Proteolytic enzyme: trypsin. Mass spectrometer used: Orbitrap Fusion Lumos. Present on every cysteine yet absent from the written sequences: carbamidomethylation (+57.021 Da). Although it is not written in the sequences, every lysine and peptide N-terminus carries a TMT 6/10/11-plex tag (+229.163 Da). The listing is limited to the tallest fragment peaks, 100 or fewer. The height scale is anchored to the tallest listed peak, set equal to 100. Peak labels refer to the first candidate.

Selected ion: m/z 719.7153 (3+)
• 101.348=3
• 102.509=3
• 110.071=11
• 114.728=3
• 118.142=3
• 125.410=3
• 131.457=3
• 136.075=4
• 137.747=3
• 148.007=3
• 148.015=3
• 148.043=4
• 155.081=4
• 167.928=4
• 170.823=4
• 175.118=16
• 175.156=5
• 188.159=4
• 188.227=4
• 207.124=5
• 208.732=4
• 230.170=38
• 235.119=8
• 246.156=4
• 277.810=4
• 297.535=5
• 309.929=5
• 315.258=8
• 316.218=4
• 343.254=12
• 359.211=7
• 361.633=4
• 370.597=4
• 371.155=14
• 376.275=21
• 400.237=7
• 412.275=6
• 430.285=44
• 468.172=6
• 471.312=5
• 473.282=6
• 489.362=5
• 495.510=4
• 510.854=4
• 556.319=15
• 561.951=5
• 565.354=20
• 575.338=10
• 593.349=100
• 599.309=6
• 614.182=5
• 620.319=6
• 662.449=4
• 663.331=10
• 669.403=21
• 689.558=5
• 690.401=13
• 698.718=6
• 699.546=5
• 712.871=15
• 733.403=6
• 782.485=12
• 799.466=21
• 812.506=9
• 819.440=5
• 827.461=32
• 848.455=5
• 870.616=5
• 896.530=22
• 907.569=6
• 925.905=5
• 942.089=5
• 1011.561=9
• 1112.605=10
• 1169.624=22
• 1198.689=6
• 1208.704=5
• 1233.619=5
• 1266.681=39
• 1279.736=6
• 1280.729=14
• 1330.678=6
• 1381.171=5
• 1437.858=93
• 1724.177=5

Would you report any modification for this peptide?
Yes, it bears oxidation on M13.

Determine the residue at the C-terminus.
R (arginine).

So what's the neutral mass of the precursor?
In daltons, 2156.124, from (m/z − 1.00728) × 3.

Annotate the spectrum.
175.118 is y1 +R | 246.156 is y2 +A | 473.282 is y4 +LN | 620.319 is y5 +M(+15.99) | 733.403 is y6 +L | 1233.619 is y11 | 1330.678 is y12 +P | 343.254 is b1 +L | 430.285 is b2 +S | 593.349 is b3 +Y | 690.401 is b4 +P | 827.461 is b5 +H | 599.309 is b9^2 | 712.871 is b11^2 +NL | 556.319 is y5-CH4SO | 669.403 is y6-CH4SO | 782.485 is y7-CH4SO | 896.530 is y8-CH4SO | 1011.561 is y9-CH4SO | 1112.605 is y10-CH4SO | 1169.624 is y11-CH4SO | 1266.681 is y12-CH4SO | 412.275 is b2-H2O | 575.338 is b3-H2O | 315.258 is a1 | 565.354 is a3 | 799.466 is a5 | 371.155 is internal-PGTD | 110.071 is imm. H | 136.075 is imm. Y | 230.170 is tag ion

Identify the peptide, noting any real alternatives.
LSYPHPGTDNLLM(+15.99)LNAR (confidence 0.99)

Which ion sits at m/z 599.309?
The annotation at m/z 599.309 is b9^2, which stands for the first 9 residues (LSYPHPGTD), charge 2+.